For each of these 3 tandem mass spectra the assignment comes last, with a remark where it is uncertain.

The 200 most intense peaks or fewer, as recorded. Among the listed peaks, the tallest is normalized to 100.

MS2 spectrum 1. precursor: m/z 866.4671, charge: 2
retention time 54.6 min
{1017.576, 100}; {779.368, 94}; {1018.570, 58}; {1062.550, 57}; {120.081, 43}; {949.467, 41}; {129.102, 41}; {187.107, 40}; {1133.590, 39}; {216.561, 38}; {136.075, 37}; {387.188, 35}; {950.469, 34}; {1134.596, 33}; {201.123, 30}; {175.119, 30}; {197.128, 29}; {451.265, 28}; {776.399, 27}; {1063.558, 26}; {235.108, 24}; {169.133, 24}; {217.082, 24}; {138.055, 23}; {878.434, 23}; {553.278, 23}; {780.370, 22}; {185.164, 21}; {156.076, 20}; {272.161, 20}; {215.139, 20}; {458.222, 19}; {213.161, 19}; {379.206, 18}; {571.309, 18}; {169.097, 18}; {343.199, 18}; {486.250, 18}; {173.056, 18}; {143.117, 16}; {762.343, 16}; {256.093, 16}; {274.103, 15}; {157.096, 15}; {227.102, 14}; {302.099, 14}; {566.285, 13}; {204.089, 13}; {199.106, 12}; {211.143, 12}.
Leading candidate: LVDTGIAIAVPEGTYGR
Confidence: weak
Not ruled out: LVDTGLAIAVPEGTYGR [weak]
I/L variants: identical fragment masses.
Peak assignments under the best match: 175.119 y1; 553.278 y5; 779.368 y7; 878.434 y8; 949.467 y9; 1062.550 y10; 1133.590 y11; 213.161 b2; 486.250 b5; 762.343 y7-NH3; 185.164 a2; 256.093 internal-DTG-H2O; 272.161 internal-TGI; 274.103 internal-DTG; 343.199 internal-TGIA; 387.188 internal-DTGI; 136.075 Y immonium; 780.370 y7 isotope; 950.469 y9 isotope; 1063.558 y10 isotope; 1134.596 y11 isotope

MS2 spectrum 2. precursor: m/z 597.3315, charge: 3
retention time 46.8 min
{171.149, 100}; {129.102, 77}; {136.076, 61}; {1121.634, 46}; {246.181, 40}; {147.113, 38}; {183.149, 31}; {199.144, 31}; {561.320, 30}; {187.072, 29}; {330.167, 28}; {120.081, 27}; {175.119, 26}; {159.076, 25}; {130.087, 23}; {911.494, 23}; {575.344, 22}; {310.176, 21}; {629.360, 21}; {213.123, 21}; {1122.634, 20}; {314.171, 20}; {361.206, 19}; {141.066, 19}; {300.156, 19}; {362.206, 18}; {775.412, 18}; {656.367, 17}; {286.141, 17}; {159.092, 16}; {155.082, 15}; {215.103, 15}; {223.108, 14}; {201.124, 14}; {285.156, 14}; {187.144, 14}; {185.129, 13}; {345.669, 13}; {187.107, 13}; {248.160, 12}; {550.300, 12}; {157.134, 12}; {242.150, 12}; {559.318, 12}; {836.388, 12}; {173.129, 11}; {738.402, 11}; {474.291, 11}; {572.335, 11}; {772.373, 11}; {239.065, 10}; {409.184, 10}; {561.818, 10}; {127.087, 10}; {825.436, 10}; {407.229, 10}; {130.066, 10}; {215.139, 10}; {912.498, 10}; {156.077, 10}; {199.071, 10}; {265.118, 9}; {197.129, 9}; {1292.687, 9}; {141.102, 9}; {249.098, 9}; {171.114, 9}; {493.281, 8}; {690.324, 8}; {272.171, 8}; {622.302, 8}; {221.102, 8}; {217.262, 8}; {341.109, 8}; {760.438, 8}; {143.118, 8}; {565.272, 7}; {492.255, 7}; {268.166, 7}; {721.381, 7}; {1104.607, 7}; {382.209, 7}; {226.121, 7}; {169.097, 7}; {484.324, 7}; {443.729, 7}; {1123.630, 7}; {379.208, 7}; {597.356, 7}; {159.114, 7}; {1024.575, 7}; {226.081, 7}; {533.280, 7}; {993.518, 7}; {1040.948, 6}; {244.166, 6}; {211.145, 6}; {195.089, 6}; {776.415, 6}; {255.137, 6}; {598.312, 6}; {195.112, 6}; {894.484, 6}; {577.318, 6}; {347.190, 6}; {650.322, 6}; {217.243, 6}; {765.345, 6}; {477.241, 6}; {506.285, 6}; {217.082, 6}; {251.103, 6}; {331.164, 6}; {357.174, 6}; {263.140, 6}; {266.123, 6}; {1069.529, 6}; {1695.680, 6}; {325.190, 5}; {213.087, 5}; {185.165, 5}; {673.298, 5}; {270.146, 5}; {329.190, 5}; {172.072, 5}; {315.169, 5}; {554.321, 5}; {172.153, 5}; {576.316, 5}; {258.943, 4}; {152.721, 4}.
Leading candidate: VVDALGNPID(-18.01)GKGPINTK
Confidence: strong
Peak assignments: 147.113 y1; 248.160 y2; 572.335 y5; 629.360 y6; 911.494 y9; 1024.575 y10; 1121.634 y11; 561.320 y11^2; 1292.687 y13; 199.144 b2; 314.171 b3; 129.102 y1-H2O; 130.087 y1-NH3; 554.321 y5-H2O; 1104.607 y11-NH3; 171.149 a2; 242.150 internal-ALG; 268.166 internal-GPI; 285.156 internal-LGN; 286.141 internal-VDA; 300.156 internal-DAL; 357.174 internal-DALG; 382.209 internal-LGNP; 550.300 internal-PID(-18.01)GKG; 172.153 a2 isotope; 561.818 y11^2 isotope; 912.498 y9 isotope; 1122.634 y11 isotope; 1123.630 y11 2nd isotope

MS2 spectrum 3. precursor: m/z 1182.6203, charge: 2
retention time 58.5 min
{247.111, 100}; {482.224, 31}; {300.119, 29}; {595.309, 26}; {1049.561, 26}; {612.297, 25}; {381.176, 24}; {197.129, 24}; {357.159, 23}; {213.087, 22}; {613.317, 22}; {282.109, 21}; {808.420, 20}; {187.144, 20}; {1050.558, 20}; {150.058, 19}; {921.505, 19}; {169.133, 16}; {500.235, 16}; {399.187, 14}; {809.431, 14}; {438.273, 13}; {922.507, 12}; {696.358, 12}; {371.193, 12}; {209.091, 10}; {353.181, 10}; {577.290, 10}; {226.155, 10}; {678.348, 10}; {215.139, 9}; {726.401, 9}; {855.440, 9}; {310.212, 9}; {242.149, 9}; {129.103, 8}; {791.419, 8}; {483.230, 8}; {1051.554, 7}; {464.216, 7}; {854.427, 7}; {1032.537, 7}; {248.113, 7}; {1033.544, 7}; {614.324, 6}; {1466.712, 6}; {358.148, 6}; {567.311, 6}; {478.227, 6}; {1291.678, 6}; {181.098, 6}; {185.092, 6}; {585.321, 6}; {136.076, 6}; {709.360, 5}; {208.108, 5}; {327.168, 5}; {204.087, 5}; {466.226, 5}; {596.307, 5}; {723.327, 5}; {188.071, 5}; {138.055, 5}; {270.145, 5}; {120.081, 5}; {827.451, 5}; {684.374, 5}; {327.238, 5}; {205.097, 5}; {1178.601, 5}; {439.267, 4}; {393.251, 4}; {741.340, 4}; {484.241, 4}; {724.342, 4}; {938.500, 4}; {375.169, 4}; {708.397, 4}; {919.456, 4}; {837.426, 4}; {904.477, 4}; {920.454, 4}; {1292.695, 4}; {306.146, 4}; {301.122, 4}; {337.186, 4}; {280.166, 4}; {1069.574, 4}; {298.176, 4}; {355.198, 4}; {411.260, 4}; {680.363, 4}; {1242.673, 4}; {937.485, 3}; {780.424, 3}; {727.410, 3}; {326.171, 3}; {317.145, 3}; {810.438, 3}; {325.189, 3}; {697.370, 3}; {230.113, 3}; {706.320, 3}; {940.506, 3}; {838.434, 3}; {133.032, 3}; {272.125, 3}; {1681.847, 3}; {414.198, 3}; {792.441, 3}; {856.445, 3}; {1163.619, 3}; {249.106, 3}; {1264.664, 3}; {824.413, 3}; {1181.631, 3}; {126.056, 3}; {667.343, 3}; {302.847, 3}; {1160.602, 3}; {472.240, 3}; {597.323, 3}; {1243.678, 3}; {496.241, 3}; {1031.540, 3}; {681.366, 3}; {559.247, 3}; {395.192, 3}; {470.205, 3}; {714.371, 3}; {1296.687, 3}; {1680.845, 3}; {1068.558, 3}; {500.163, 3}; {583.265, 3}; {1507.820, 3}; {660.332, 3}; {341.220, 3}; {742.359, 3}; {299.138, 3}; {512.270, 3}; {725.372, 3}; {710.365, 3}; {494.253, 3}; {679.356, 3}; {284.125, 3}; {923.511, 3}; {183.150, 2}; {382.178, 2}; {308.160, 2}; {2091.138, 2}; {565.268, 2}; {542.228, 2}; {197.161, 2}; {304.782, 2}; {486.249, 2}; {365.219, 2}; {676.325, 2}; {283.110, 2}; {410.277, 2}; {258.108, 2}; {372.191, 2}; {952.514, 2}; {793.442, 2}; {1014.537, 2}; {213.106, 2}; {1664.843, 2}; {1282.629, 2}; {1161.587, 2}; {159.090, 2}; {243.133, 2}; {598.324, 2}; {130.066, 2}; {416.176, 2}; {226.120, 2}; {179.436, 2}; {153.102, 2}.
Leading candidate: TLPDSVTIIEPKEEQPVLQPM
Confidence: strong
Peak assignments: 150.058 y1; 247.111 y2; 375.169 y3; 684.374 y6; 215.139 b2; 613.317 b6; 714.371 b7; 827.451 b8; 1069.574 b10; 357.159 y3-H2O; 667.343 y6-NH3; 197.129 b2-H2O; 496.241 b5-H2O; 595.309 b6-H2O; 696.358 b7-H2O; 187.144 a2; 585.321 a6; 282.109 internal-PDS-H2O; 300.119 internal-PDS; 310.212 internal-PVL; 325.189 internal-QPV; 326.171 internal-LPD; 337.186 internal-EPK-H2O; 341.220 internal-VLQ; 355.198 internal-EPK; 399.187 internal-PDSV; 438.273 internal-QPVL; 484.241 internal-EPKE; 500.235 internal-PDSVT; 612.297 internal-PKEEQ; 248.113 y2 isotope; 283.110 internal-PDS-H2O isotope; 301.122 internal-PDS isotope; 596.307 b6-H2O isotope; 614.324 b6 isotope

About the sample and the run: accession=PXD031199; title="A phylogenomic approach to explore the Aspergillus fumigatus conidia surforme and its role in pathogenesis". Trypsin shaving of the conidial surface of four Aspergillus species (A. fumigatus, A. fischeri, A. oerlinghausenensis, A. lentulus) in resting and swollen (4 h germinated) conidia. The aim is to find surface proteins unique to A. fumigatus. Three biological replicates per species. Digestion protease: trypsin. Source instrument: Q Exactive HF.